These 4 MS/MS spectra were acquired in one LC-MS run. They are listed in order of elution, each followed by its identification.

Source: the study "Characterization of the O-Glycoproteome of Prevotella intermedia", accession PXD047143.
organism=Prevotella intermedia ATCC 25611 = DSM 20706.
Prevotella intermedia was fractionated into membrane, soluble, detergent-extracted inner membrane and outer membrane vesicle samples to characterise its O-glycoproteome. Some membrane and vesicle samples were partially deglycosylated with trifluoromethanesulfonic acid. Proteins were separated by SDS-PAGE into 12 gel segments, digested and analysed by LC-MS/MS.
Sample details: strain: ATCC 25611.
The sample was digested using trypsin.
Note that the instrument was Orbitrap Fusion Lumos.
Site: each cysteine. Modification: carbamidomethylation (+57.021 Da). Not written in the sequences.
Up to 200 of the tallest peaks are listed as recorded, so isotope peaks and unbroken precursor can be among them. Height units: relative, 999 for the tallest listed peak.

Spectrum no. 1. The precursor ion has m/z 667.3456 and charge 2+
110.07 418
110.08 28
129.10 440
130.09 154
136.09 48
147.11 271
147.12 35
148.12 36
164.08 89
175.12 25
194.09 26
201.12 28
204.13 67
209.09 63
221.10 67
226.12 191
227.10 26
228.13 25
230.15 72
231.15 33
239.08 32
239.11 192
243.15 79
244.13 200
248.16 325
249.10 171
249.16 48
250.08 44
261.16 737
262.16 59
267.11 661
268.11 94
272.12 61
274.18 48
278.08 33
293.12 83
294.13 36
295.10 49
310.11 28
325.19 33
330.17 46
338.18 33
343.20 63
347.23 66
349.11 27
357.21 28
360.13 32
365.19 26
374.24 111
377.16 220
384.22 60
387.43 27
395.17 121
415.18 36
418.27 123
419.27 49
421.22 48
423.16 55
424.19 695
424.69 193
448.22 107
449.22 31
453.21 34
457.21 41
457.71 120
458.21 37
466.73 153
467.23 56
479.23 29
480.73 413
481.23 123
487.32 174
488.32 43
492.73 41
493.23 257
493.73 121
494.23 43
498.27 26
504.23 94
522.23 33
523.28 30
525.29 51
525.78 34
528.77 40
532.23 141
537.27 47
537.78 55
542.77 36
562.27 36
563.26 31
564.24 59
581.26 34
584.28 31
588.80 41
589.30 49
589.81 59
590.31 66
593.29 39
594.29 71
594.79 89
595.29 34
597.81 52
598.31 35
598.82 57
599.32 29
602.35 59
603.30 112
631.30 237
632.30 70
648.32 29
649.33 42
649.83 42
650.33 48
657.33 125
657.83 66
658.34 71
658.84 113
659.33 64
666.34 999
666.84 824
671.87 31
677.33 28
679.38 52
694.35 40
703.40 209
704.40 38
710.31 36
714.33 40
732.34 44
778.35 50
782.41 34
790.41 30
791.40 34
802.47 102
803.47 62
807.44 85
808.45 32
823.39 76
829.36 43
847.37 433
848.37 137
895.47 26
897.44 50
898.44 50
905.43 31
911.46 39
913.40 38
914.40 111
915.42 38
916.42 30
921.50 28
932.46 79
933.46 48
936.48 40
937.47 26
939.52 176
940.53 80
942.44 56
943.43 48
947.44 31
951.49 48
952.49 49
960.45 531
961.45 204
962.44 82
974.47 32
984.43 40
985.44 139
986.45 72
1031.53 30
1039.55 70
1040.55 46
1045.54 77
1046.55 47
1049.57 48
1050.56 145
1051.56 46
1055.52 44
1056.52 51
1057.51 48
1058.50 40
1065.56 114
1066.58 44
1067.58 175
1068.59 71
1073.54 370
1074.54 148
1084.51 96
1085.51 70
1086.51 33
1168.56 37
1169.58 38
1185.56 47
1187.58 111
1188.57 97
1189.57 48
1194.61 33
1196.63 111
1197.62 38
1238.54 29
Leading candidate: HEQHVTDLINK [almost certain]
Formula: C57H92N18O19
Bonds covered: 10 of 10
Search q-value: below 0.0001
Order not fixed by the main ion series: none
Marked peaks: 110.07 Imm-H; 129.10 y1-H2O+; 130.09 y1-NH3+; 147.11 y1+; 148.12 y1+ iso1; 201.12 int. VT; 228.13 int. IN; 239.11 a2+; 243.15 y2-H2O+; 244.13 y2-NH3+; 249.10 b2-H2O+; 261.16 y2+; 262.16 y2+ iso1; 267.11 b2+; 268.11 b2+ iso1; 330.17 int. TDL; 338.18 int. HVT; 343.20 y6-H2O++; 357.21 y3-NH3+; 365.19 int. QHV; 374.24 y3+; 377.16 b3-H2O+; 395.17 b3+; 415.18 b7-H2O++; 424.19 b7++; 424.69 b7++ iso1; 453.21 int. HVTD; 480.73 b8++; 481.23 b8++ iso1; 487.32 y4+; 488.32 y4+ iso1; 494.23 int. EQHV; 504.23 a4+; 525.29 y9-H2O++; 525.78 y9-NH3++; 532.23 b4+; 537.27 b9++; 537.78 b9++ iso1; 589.81 y10-H2O++; 590.31 y10-H2O++ iso1; 594.29 b10++; 594.79 b10++ iso1; 595.29 b10++ iso2; 598.82 y10++; 599.32 y10++ iso1; 602.35 y5+; 603.30 a5+; 631.30 b5+; 632.30 b5+ iso1; 658.84 precursor-NH3++; 659.33 precursor-NH3++ iso1; 703.40 y6+; 704.40 y6+ iso1; 714.33 b6-H2O+; 732.34 b6+; 802.47 y7+; 803.47 y7+ iso1; 829.36 b7-H2O+; 847.37 b7+; 848.37 b7+ iso1; 932.46 a8+; 933.46 a8+ iso1; 939.52 y8+; 940.53 y8+ iso1; 942.44 b8-H2O+; 943.43 b8-NH3+; 960.45 b8+; 961.45 b8+ iso1; 1045.54 a9+; 1046.55 a9+ iso1; 1049.57 y9-H2O+; 1050.56 y9-NH3+; 1051.56 y9-NH3+ iso1; 1055.52 b9-H2O+; 1056.52 b9-H2O+ iso1; 1067.58 y9+; 1068.59 y9+ iso1; 1073.54 b9+; 1074.54 b9+ iso1; 1187.58 b10+; 1188.57 b10+ iso1; 1189.57 b10+ iso2; 1196.63 y10+

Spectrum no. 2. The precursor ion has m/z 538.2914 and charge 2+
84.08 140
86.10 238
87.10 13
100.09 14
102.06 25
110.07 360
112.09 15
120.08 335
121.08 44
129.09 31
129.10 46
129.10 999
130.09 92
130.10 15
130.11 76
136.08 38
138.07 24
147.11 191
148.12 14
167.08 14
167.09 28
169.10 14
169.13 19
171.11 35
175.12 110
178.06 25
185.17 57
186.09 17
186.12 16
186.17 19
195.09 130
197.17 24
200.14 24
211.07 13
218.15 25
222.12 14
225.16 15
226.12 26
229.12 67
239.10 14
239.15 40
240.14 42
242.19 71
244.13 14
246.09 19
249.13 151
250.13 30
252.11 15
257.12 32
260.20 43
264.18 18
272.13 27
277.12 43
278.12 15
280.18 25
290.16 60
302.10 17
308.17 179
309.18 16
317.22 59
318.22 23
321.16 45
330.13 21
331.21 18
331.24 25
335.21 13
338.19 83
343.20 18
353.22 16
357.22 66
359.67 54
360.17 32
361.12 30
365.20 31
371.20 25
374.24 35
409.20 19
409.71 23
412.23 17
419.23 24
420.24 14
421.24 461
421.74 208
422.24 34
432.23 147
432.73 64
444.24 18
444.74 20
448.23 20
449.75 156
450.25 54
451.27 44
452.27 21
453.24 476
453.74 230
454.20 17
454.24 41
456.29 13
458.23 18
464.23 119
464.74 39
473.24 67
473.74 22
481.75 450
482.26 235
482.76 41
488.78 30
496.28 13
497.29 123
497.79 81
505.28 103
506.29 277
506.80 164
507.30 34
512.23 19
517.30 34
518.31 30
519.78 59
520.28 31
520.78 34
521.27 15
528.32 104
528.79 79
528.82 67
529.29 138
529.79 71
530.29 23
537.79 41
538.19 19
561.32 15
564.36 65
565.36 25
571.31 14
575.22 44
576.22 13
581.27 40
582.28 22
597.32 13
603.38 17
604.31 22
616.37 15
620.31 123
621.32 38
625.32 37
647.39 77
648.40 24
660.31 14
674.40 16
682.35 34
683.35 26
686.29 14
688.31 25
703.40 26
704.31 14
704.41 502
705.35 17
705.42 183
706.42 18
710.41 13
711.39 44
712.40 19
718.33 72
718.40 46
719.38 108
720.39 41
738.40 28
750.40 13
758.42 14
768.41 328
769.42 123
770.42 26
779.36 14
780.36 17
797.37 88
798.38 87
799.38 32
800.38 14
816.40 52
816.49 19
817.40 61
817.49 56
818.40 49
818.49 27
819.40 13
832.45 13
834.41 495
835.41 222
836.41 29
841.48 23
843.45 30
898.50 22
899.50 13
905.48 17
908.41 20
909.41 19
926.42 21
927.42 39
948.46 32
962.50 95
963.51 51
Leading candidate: LGHGM[+15.9949]LIYR [almost certain]
Formula: C48H78N14O12S
Bonds covered: 8 of 8
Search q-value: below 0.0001
Order not fixed by the main ion series: none
Marked peaks: 86.10 Imm-L/I; 87.10 Imm-L/I iso1; 110.07 Imm-H; 112.09 Imm-R-NH3; 136.08 Imm-Y; 171.11 b2+; 175.12 y1+; 252.11 int. GHG; 280.18 a3+; 290.16 b3-H2O+; 308.17 b3+; 309.18 b3+ iso1; 321.16 y2-NH3+; 338.19 y2+; 365.20 b4+; 421.24 y7-CH4SO++; 421.74 y7-CH4SO++ iso1; 422.24 y7-CH4SO++ iso2; 448.23 b5-CH4SO+; 449.75 y8-CH4SO++; 450.25 y8-CH4SO++ iso1; 451.27 y3+; 452.27 y3+ iso1; 453.24 y7++; 453.74 y7++ iso1; 454.24 y7++ iso2; 481.75 y8++; 482.26 y8++ iso1; 482.76 y8++ iso2; 506.29 precursor-CH4SO++; 506.80 precursor-CH4SO++ iso1; 507.30 precursor-CH4SO++ iso2; 512.23 b5+; 529.29 precursor-H2O++; 529.79 precursor-H2O++ iso1; 530.29 precursor-H2O++ iso2; 561.32 b6-CH4SO+; 564.36 y4+; 565.36 y4+ iso1; 597.32 a6+; 625.32 b6+; 647.39 y5-CH4SO+; 648.40 y5-CH4SO+ iso1; 674.40 b7-CH4SO+; 704.41 y6-CH4SO+; 705.42 y6-CH4SO+ iso1; 706.42 y6-CH4SO+ iso2; 710.41 a7+; 711.39 y5+; 712.40 y5+ iso1; 738.40 b7+; 768.41 y6+; 769.42 y6+ iso1; 770.42 y6+ iso2; 841.48 y7-CH4SO+; 898.50 y8-CH4SO+; 899.50 y8-CH4SO+ iso1; 905.48 y7+; 962.50 y8+; 963.51 y8+ iso1

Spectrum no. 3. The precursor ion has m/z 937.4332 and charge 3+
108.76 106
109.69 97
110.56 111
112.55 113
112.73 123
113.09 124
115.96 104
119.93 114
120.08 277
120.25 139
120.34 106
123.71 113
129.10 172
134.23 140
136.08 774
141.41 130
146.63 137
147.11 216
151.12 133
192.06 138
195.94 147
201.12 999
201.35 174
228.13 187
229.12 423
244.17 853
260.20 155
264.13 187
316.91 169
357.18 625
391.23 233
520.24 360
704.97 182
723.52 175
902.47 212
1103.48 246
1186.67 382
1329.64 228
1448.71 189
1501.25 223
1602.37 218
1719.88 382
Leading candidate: DLQYYCM[+15.9949]TPYDASFEGVHILFPK [highly likely]
Formula: C130H184N28O38S2
Bonds covered: 8 of 22
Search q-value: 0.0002
Order not fixed by the main ion series: D1-L2, Y5-T8, P9-S13, F14-L20
Marked peaks: 120.08 Imm-F; 129.10 y1-H2O+; 136.08 Imm-Y; 147.11 y1+; 201.12 a2+; 229.12 b2+; 244.17 y2+; 357.18 b3+; 391.23 y3+; 520.24 b4+; 1186.67 y10+; 1719.88 y15+

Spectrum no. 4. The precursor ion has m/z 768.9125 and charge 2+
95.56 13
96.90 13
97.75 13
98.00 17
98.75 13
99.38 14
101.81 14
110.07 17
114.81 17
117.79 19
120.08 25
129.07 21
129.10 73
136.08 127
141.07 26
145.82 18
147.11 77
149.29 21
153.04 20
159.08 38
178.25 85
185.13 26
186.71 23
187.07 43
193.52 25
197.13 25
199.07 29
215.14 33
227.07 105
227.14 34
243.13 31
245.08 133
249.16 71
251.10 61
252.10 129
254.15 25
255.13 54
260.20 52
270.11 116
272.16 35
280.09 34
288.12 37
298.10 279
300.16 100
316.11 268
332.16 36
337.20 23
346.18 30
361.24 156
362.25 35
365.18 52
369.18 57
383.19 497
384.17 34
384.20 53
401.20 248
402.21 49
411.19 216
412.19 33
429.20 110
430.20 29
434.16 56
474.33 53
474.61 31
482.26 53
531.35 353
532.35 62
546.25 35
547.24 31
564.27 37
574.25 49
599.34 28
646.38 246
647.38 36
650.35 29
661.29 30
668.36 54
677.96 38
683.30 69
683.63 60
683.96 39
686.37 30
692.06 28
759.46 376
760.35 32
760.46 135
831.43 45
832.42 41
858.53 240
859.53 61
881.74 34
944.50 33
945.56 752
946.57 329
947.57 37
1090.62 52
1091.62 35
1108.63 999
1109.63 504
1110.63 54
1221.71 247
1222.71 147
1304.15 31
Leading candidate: EDAIYSVIDGLTLK [almost certain]
Formula: C69H113N15O24
Bonds covered: 12 of 13
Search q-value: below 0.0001
Order not fixed by the main ion series: E1-D2
Marked peaks: 129.10 y1-H2O+; 136.08 Imm-Y; 147.11 y1+; 159.08 int. DA-CO; 185.13 int. AI; 187.07 int. DA; 197.13 int. LT-H2O; 215.14 int. LT; 227.07 b2-H2O+; 245.08 b2+; 251.10 int. YS; 254.15 int. GLT-H2O; 260.20 y2+; 272.16 int. GLT; 288.12 a3+; 298.10 b3-H2O+; 300.16 int. DAI; 316.11 b3+; 361.24 y3+; 362.25 y3+ iso1; 401.20 a4+; 402.21 a4+ iso1; 411.19 b4-H2O+; 412.19 b4-H2O+ iso1; 429.20 b4+; 430.20 b4+ iso1; 474.33 y4+; 531.35 y5+; 532.35 y5+ iso1; 574.25 b5-H2O+; 646.38 y6+; 647.38 y6+ iso1; 661.29 b6-H2O+; 759.46 y7+; 760.35 b7-H2O+; 760.46 y7+ iso1; 858.53 y8+; 859.53 y8+ iso1; 945.56 y9+; 946.57 y9+ iso1; 947.57 y9+ iso2; 1090.62 y10-H2O+; 1091.62 y10-H2O+ iso1; 1108.63 y10+; 1109.63 y10+ iso1; 1110.63 y10+ iso2; 1221.71 y11+; 1222.71 y11+ iso1